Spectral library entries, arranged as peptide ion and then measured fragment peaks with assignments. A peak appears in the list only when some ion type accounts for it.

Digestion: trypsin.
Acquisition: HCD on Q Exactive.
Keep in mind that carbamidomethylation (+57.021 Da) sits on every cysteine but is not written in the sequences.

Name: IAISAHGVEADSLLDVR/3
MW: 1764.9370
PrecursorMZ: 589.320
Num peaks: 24
157.134 29 a2
158.092 4 y1-NH3
173.129 5 internal IS-CO
175.120 19 y1
185.129 25 b2
195.089 4 internal HG
201.123 4 internal IS
274.188 100 y2
278.124 4 internal SAH-H2O
296.135 4 internal SAH
353.157 4 internal SAHG
389.214 7 y3
409.221 4 y7(2+)
502.296 14 y4
615.385 8 y5
655.839 5 y12(2+)
702.418 15 y6
817.447 5 y7
888.483 7 y8
1017.523 12 y9
1116.601 4 y10
1133.567 4 b12-H2O
1173.615 21 y11
1310.671 4 y12
Probability correct: 99%